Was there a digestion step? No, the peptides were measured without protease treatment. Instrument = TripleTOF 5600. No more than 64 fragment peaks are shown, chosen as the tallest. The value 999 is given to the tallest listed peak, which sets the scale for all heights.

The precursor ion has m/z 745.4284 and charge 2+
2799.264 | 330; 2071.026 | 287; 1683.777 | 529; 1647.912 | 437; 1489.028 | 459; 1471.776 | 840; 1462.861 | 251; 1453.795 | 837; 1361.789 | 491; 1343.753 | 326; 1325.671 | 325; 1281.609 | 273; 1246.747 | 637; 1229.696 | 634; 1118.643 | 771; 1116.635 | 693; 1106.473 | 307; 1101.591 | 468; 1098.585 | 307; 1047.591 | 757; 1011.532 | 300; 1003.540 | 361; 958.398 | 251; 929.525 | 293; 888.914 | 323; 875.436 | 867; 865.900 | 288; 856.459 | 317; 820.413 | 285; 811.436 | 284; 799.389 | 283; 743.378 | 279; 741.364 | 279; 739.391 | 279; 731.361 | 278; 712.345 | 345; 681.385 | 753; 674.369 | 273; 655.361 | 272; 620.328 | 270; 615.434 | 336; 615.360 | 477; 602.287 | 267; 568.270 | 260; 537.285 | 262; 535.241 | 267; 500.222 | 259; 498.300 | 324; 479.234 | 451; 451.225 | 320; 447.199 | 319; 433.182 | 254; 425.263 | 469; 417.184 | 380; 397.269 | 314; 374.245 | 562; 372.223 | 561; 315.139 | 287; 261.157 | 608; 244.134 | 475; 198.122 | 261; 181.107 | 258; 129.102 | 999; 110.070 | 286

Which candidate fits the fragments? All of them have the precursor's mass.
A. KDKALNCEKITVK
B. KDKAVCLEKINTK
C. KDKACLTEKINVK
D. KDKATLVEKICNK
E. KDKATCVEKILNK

KDKATCVEKILNK, option E.

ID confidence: 99%
Peak assignments: {"261.157": "y2", "374.245": "y3", "615.434": "y5", "1047.591": "y9", "1118.643": "y10", "1246.747": "y11", "1361.789": "y12", "681.385": "y12++", "244.134": "b2", "372.223": "b3", "875.436": "b8", "1003.540": "b9", "1116.635": "b10", "1229.696": "b11", "615.360": "b11++", "1343.753": "b12", "129.102": "y1-H2O", "929.525": "y8-NH3", "1101.591": "y10-NH3", "425.263": "b4-H2O", "1098.585": "b10-H2O", "433.182": "internal TCVE"}